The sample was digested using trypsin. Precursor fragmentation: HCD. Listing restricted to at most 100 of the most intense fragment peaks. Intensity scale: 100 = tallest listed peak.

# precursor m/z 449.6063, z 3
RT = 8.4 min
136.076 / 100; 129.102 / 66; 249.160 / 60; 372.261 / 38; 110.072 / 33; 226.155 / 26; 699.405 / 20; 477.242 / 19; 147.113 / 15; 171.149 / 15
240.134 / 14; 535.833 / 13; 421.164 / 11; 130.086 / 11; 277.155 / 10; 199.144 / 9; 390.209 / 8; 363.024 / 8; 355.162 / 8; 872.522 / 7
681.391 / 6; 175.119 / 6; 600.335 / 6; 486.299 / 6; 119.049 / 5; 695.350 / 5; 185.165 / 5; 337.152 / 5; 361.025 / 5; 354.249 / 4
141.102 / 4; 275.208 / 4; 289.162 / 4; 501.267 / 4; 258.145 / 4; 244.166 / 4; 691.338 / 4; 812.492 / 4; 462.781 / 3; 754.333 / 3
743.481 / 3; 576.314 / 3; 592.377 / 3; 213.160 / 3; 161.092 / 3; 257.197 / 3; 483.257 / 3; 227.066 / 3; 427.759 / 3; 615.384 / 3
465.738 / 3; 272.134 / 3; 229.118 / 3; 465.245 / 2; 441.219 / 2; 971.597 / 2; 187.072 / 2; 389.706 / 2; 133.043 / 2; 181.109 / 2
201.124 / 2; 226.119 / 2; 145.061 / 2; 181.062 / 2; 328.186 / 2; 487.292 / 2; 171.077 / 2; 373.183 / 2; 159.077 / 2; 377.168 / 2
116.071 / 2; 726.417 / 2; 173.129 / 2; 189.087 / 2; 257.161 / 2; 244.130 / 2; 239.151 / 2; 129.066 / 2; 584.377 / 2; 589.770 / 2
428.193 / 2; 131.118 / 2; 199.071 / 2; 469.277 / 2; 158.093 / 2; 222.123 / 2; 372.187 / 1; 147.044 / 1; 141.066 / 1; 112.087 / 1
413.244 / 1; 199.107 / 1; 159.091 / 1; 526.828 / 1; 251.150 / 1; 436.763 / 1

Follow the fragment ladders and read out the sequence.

The neutral mass of the precursor (m/z 449.6063, 3+) is 1345.797 Da.

We read the y series from the C-terminus, starting from water plus a proton (19.018):
y1 147.113: +128.095 = K
y2 275.208: +128.095 = K
y3 372.261: +97.053 = P
y4 487.292: +115.031 = D
y5 615.384: +128.092 = K
y6 743.481: +128.097 = K
y7 872.522: +129.041 = E
y8 971.597: +99.075 = V
Interval from the last y ion to the full peptide (MH+): 375.21 = unidentified residues

That gives {375.21}VEKKDPKK; these steps do not settle the rest.

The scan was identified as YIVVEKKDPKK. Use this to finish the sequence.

YIV accounts for the 375.21 gap (calc. 375.216).
Peptide mass: 1345.797 Da (calculated).

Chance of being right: 99%
Explained peaks: 129.102: y1-H2O; 130.086: y1-NH3; 136.076: immonium Y; 147.113: y1; 171.149: internal VV-CO; 185.165: internal IV-CO; 199.144: internal VV; 201.124: internal VE-CO; 213.160: internal IV; 226.155: internal PK; 229.118: internal VE; 240.134: internal EK-H2O; 244.130: internal KD; 249.160: a2; 257.197: y2-H2O; 258.145: internal EK; 275.208: y2; 277.155: b2; 328.186: internal VVE; 354.249: y3-H2O; 372.261: y3; 427.759: y7-H2O²⁺; 436.763: y7²⁺; 469.277: y4-H2O; 486.299: y8²⁺; 487.292: y4; 501.267: internal EKKD; 526.828: y9-H2O²⁺; 535.833: y9²⁺; 592.377: y10²⁺; 615.384: y5; 743.481: y6; 872.522: y7; 971.597: y8